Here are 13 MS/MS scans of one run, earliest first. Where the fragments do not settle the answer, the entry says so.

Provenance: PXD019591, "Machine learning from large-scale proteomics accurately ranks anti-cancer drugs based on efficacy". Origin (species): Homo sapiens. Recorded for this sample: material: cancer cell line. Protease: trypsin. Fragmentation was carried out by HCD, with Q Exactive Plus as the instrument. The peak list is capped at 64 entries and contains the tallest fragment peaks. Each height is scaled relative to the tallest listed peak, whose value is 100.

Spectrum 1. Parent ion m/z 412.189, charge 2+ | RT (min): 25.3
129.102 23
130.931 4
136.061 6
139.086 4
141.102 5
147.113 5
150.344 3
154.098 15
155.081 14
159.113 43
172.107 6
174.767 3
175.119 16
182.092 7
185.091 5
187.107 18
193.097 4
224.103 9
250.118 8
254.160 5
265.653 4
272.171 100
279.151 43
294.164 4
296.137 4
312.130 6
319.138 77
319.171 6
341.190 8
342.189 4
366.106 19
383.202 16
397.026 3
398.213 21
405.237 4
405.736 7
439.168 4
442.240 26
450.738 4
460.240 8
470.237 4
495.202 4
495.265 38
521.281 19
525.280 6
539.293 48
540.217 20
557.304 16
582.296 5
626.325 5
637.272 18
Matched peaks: a2 159.11 | y1 175.12 | internal SP 185.09 | b2 187.11 | y2-H2O 254.16 | y2 272.17 | y5++ 319.14 | y3-H3PO4 341.19 | internal PTS(+79.97) 366.11 | y3 439.17 | y4-H3PO4 442.24 | y5-H3PO4 539.29 | y4 540.22 | y6-H3PO4 626.33 | y5 637.27
Putative peptide: VSPTS(+79.97)PR (confidence 99%)

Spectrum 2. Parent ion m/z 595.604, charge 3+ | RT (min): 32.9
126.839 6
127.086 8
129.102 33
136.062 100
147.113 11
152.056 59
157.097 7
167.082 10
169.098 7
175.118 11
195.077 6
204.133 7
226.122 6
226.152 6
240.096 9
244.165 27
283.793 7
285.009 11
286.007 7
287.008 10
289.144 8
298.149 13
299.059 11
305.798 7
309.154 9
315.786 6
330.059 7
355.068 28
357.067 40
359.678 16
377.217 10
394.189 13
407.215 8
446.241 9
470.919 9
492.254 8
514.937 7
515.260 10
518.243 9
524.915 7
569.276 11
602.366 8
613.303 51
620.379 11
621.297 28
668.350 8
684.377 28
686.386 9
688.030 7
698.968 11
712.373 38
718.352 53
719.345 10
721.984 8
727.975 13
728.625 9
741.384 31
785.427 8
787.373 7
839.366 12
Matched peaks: y1-H2O 129.10 | y1 147.11 | y2 244.17 | b6-H2O++ 298.15 | y6++ 359.68 | y7-H3PO4++ 394.19 | b8++ 407.22 | b6 613.30 | y6-H3PO4 620.38 | y5 621.30 | a7 684.38 | b7 712.37 | y6 718.35 | y7-H3PO4 787.37
Putative peptide: RPGNSTVTSS(+79.97)PPVT(+79.97)PK (confidence 90%) or RPGNSTVTS(+79.97)SPPVT(+79.97)PK (confidence 5%)

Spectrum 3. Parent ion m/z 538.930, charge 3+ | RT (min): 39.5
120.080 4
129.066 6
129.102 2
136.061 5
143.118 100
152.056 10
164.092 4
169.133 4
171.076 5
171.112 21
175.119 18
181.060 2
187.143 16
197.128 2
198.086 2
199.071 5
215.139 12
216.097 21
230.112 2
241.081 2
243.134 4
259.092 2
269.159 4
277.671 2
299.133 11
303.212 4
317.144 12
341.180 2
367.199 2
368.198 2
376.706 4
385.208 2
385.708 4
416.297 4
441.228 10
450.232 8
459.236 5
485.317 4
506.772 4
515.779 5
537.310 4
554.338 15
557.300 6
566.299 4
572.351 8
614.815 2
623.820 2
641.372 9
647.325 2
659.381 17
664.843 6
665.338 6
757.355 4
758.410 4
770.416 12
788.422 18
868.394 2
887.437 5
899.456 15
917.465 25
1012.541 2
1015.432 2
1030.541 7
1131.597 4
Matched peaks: a2 143.12 | b2 171.11 | y1 175.12 | internal IT-CO 187.14 | internal IT-H2O 197.13 | internal TN-H2O 198.09 | internal IT 215.14 | internal TN 216.10 | internal EE-H2O 241.08 | internal LE 243.13 | internal EE 259.09 | internal TNT-H2O 299.13 | y2 303.21 | internal TNT 317.14 | y3 416.30 | y8-H3PO4++ 459.24 | y4-H3PO4 485.32 | y9-H3PO4++ 515.78 | y10-H3PO4++ 566.30 | y5-H3PO4 572.35 | y6-H3PO4 659.38 | y6 757.36 | y7-H3PO4 788.42 | y7-H2O 868.39 | y8-H3PO4 917.47 | y8 1015.43 | y9-H3PO4 1030.54 | y10-H3PO4 1131.60
Putative peptide: GITNTLEESSS(+79.97)LKR (confidence 90%) or GITNTLEESS(+79.97)SLKR (confidence 10%)

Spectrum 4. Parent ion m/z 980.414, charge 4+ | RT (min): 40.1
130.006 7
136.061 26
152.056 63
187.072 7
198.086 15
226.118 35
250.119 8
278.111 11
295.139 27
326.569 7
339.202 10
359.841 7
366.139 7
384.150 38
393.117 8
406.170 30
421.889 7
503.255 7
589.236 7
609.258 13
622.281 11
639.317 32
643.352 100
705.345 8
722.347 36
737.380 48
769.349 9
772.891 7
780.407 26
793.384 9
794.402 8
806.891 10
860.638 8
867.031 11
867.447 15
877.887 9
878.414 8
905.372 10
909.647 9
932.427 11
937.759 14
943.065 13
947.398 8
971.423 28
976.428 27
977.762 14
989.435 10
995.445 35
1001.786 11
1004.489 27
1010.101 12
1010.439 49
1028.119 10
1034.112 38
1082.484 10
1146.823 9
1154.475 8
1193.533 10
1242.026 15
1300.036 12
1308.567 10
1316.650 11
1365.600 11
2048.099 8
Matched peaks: b2 187.07 | internal PQI 339.20 | b4-H3PO4 384.15 | internal QS(+79.97)P 393.12 | b6-H3PO4 609.26 | y17+++ 622.28 | y12++ 639.32 | y6 643.35 | b7-H3PO4 722.35 | y14++ 737.38 | y7 780.41 | b8-H3PO4 793.38 | y8 867.45 | y26+++ 976.43 | y9 1004.49 | y27+++ 1010.10 | y22++ 1242.03
Putative peptide: ADQS(+79.97)PQIATTLDDC(+57.02)QQSDHSS(+79.97)PVSSVHSHPGQSVR (confidence 55%) or ADQS(+79.97)PQIATTLDDC(+57.02)QQS(+79.97)DHSSPVSSVHSHPGQSVR (confidence 20%) or ADQS(+79.97)PQIATTLDDC(+57.02)QQSDHS(+79.97)SPVSSVHSHPGQSVR (confidence 15%)

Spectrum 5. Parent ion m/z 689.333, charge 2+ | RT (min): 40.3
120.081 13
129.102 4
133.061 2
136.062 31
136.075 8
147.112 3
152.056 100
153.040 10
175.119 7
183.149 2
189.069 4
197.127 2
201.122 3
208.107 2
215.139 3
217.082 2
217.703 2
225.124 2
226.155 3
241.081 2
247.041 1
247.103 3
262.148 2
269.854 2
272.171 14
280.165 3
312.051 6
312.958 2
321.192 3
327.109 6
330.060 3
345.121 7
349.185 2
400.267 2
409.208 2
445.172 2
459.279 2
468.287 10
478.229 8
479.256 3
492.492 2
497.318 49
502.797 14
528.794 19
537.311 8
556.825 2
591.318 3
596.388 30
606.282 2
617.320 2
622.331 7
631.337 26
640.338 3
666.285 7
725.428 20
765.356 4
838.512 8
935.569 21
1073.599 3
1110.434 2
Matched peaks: y1 175.12 | b2 189.07 | y2 272.17 | b4-H3PO4 345.12 | y3 400.27 | y8-H2O++ 459.28 | y8++ 468.29 | y4 497.32 | y9-H3PO4++ 502.80 | y5 596.39 | precursor-H3PO4++ 640.34 | y6 725.43 | y7 838.51 | y8 935.57
Putative peptide: MGSS(+79.97)PLEVPKPR (confidence 98%)

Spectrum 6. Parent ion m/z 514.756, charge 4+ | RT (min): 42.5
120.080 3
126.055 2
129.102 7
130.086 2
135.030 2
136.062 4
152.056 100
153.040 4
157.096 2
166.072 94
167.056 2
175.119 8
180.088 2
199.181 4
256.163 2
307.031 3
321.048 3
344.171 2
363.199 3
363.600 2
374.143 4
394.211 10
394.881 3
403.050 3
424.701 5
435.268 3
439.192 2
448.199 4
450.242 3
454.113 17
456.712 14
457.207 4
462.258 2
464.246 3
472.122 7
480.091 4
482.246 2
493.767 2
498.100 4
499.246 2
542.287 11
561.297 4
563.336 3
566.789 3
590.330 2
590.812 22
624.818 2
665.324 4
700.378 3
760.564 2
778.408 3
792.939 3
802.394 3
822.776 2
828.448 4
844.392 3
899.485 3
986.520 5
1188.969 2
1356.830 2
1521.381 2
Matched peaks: imm. F 120.08 | y1 175.12 | y11+++ 394.21 | y3 435.27 | y8++ 450.24 | y9++ 493.77 | y10++ 542.29 | y4 563.34 | y11++ 590.81 | b7-H3PO4 665.32 | y5 700.38 | b8-H3PO4 778.41 | y7 828.45 | y8 899.49 | y9 986.52
Putative peptide: TPKDS(+79.97)PGIPPSAGAHQLFR (confidence 80%) or T(+79.97)PKDSPGIPPSAGAHQLFR (confidence 15%)

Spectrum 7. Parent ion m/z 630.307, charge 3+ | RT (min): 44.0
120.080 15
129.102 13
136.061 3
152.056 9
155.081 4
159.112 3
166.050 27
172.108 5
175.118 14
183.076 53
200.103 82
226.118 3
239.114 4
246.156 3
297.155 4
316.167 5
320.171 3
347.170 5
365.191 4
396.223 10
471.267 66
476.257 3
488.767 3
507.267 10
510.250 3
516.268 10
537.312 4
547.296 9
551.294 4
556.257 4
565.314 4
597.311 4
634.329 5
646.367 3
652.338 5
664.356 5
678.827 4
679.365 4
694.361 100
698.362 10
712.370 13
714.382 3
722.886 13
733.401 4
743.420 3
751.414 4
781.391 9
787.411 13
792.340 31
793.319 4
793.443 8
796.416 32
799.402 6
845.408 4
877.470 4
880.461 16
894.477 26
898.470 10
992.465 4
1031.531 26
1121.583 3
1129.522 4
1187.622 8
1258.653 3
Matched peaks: imm. F 120.08 | internal PG 155.08 | a2 172.11 | y1 175.12 | b2-NH3 183.08 | b2 200.10 | internal PQ 226.12 | internal HT 239.11 | y2 246.16 | internal PQA 297.16 | b3 347.17 | internal AGVH 365.19 | y4 471.27 | y10-H3PO4++ 516.27 | y10-H2O++ 556.26 | y6-H3PO4 597.31 | y13++ 678.83 | y14-H3PO4++ 679.37 | y7-H3PO4 694.36 | y15-H3PO4++ 722.89 | y7 792.34 | y16-H3PO4++ 796.42 | y16++ 845.41 | y9-H3PO4 894.48 | y9 992.47 | y10-H3PO4 1031.53 | y10 1129.52 | y12-H3PO4 1187.62 | y13-H3PO4 1258.65
Putative peptide: AQFSVAGVHTVPGS(+79.97)PQAR (confidence 99%)

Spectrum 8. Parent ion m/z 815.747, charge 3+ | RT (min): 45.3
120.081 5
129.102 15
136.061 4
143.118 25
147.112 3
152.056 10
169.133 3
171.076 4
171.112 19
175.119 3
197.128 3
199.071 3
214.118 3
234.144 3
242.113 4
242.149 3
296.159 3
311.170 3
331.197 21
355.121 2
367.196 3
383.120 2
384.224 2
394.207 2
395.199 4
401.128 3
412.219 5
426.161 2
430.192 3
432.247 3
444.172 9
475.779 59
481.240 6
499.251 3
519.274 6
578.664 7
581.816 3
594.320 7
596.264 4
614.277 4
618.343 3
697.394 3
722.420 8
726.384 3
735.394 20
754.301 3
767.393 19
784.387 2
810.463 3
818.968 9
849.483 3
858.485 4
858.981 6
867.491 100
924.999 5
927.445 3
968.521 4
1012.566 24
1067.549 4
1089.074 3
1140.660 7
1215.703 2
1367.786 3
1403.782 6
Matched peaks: y1-H2O 129.10 | a2 143.12 | y1 147.11 | internal PV-CO 169.13 | b2 171.11 | internal PV 197.13 | y2 234.14 | b3 242.15 | internal PPT 296.16 | b4-H3PO4 311.17 | y3 331.20 | internal PPTA 367.20 | b5-H3PO4 412.22 | y4 432.25 | internal PPTAN 481.24 | b6-H3PO4 499.25 | y5 519.27 | internal PPTANI 594.32 | b7-H3PO4 614.28 | y6 618.34 | b16-H3PO4++ 767.39 | y16++ 818.97 | y17-H2O++ 858.49 | y17-NH3++ 858.98 | y17++ 867.49 | y18++ 925.00 | y19++ 968.52 | y10 1012.57 | y22-H3PO4++ 1089.07 | y11 1140.66 | y13 1367.79
Putative peptide: GIAS(+79.97)TSDPPTANIKPTPVVSTPSK (confidence 85%) or GIAST(+79.97)SDPPTANIKPTPVVSTPSK (confidence 15%)

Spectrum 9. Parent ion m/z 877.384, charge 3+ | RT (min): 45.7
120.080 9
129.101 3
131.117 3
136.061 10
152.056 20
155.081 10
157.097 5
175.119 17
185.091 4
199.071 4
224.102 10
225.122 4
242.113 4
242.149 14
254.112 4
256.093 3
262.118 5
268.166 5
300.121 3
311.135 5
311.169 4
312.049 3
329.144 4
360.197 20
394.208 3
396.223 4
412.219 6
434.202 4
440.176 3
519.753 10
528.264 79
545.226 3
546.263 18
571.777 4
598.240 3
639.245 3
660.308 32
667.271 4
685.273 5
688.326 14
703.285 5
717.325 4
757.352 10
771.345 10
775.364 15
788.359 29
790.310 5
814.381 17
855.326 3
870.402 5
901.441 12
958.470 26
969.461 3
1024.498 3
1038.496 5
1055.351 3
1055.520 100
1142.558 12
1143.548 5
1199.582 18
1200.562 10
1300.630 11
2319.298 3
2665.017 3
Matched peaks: imm. F 120.08 | internal PG 155.08 | internal SP-CO 157.10 | y1 175.12 | internal SP 185.09 | internal PSG-H2O 224.10 | b2-NH3 225.12 | internal PSG 242.11 | b2 242.15 | internal PGL 268.17 | b3-H3PO4 311.17 | internal SPSG 329.14 | y3 360.20 | internal PGLQ 396.22 | b4-H3PO4 412.22 | y10-NH3++ 519.75 | y10++ 528.26 | y5 546.26 | y11++ 571.78 | b5 639.25 | y6 660.31 | b6-H3PO4 688.33 | y7-NH3 771.35 | b7-H3PO4 775.36 | y7 788.36 | b7-H2O 855.33 | y18-H2O++ 870.40 | y8 901.44 | y9 958.47 | y10-NH3 1038.50 | y10 1055.52 | y11 1142.56 | y12 1199.58 | y13 1300.63
Putative peptide: LQS(+79.97)TEFSPSGSETGSPGLQNGEGQR (confidence 65%) or LQST(+79.97)EFSPSGSETGSPGLQNGEGQR (confidence 20%) or LQSTEFS(+79.97)PSGSETGSPGLQNGEGQR (confidence 10%)

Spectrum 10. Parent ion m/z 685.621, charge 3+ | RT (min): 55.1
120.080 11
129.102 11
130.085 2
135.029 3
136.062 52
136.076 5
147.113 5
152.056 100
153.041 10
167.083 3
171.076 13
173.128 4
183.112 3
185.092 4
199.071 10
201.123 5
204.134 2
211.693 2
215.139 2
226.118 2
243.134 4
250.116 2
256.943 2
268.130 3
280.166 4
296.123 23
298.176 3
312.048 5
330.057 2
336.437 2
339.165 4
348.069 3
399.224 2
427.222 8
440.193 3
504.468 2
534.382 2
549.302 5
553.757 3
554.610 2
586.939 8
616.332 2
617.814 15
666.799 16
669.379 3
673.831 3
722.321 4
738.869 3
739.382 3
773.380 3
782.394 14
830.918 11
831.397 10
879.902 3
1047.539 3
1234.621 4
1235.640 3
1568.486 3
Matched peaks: imm. F 120.08 | y1-H2O 129.10 | y1-NH3 130.09 | y1 147.11 | b2-H3PO4 199.07 | y2 204.13 | internal PSL-H2O 280.17 | b3-H3PO4 296.12 | internal PSL 298.18 | y5 549.30 | y9++ 553.76 | y15+++ 586.94 | y11-H3PO4++ 617.81 | y11++ 666.80 | y12-H2O++ 722.32 | y13-H3PO4++ 738.87 | y14-H3PO4++ 782.39 | y15-H3PO4++ 830.92 | y14++ 831.40 | y15++ 879.90 | y11-H3PO4 1234.62
Putative peptide: S(+79.97)EPSLEPESFRS(+79.97)PTFGK (confidence 80%) or S(+79.97)EPSLEPES(+79.97)FRSPTFGK (confidence 15%)

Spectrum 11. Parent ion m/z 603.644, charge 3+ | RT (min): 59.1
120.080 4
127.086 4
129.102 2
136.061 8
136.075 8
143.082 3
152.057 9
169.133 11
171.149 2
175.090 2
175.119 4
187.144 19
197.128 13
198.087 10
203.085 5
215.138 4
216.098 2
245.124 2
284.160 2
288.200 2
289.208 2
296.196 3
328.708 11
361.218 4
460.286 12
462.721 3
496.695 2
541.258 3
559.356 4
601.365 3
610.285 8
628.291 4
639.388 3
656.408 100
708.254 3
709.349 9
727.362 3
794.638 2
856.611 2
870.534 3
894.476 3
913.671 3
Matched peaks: y1 175.12 | a2 187.14 | b2-H2O 197.13 | internal NT-H2O 198.09 | b2 215.14 | internal NT 216.10 | y2-NH3 245.12 | b3-H3PO4 284.16 | internal PVV 296.20 | y6++ 328.71 | y3 361.22 | y4 460.29 | b6-H3PO4 541.26 | y5 559.36 | b7-H3PO4 628.29 | y6 656.41 | b7-H2O 708.25 | b8-H3PO4 727.36 | y8 870.53
Putative peptide: TLS(+79.97)ADASVNTLPVVVSR (confidence 50%) or TLSADAS(+79.97)VNTLPVVVSR (confidence 35%) or T(+79.97)LSADASVNTLPVVVSR (confidence 10%)

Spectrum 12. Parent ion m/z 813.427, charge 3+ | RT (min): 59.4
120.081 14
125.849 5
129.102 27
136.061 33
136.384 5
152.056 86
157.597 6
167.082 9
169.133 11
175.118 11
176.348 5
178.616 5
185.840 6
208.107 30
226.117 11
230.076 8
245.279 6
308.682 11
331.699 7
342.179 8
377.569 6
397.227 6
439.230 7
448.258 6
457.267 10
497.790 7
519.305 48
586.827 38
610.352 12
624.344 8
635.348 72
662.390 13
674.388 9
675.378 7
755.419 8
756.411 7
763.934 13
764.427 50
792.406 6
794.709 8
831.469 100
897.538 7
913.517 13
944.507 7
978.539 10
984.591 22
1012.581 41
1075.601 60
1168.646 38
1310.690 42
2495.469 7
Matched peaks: imm. F 120.08 | y1 175.12 | b6++ 308.68 | internal PPF 342.18 | y3 439.23 | b4 448.26 | b9++ 457.27 | b10-H2O++ 497.79 | b5 519.31 | y10++ 586.83 | y5 635.35 | b15-H3PO4++ 755.42 | y7 831.47 | b9 913.52 | y8 978.54 | a10 984.59 | b10 1012.58 | y9 1075.60 | b12-H3PO4 1168.65
Putative peptide: RPPPAPPVTVSS(+79.97)PPFPVPVYTR (confidence 75%) or RPPPAPPVTVS(+79.97)SPPFPVPVYTR (confidence 20%)

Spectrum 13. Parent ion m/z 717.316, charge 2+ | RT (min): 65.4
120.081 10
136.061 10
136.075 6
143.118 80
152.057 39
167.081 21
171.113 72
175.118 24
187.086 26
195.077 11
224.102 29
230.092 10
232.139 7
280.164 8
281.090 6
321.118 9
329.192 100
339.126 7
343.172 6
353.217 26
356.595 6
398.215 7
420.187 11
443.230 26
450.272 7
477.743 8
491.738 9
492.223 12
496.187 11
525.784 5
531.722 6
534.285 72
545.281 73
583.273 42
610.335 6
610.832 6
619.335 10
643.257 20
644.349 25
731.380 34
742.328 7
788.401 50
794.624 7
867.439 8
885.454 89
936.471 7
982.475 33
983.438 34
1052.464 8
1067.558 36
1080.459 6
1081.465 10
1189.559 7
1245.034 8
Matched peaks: imm. F 120.08 | a2 143.12 | b2 171.11 | y1 175.12 | y2 232.14 | internal LS(+79.97) 281.09 | y3 329.19 | b4-H3PO4 353.22 | y4-H3PO4 398.22 | y9-H3PO4++ 443.23 | b5-H3PO4 450.27 | y9++ 492.22 | y4 496.19 | y5-H3PO4 545.28 | y11-H3PO4++ 583.27 | y5 643.26 | y6-H3PO4 644.35 | y7-H3PO4 731.38 | y6 742.33 | y8-H3PO4 788.40 | y9-H3PO4 885.45 | y9 983.44 | y10-H3PO4 1052.46
Putative peptide: AVLS(+79.97)PGSVFS(+79.97)PGR (confidence 99%)